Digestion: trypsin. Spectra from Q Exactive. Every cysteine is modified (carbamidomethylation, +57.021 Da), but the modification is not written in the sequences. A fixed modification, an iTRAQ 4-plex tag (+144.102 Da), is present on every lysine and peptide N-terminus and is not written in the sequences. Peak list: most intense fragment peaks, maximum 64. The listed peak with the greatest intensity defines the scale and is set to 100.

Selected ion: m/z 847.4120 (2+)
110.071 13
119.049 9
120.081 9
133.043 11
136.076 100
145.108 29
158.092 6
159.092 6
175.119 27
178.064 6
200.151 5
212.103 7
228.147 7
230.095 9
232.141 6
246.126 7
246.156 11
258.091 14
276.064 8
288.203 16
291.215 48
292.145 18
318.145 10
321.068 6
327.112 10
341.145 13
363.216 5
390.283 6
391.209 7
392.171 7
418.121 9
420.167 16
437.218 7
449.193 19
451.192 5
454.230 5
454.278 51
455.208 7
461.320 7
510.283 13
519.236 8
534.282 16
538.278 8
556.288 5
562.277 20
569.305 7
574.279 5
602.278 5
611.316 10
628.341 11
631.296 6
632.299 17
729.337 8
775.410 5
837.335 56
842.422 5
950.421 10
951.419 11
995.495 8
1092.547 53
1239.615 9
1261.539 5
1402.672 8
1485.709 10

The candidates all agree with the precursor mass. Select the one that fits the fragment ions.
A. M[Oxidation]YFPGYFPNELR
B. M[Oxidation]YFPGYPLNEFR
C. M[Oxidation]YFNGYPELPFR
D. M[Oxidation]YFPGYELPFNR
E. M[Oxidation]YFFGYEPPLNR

A. Series b and y, matched ions: 11 for A, 9 for B, 7 for C, 9 for D and 7 for E.

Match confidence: high
Interpreted peaks:
136.08: imm. Y
1092.55: y9
145.11: whole tag
175.12: y1
292.15: b1
288.20: y2
341.15: internal-PNE
628.34: y5
611.32: y5-NH3
318.15: internal-PGY
120.08: imm. F
1239.62: y10
995.50: y8
1402.67: y11
538.28: b3-CH4SO
455.21: b2
391.21: b2-CH4SO
158.09: y1-NH3
602.28: b3
775.41: y6
454.23: internal-PNEL
574.28: a3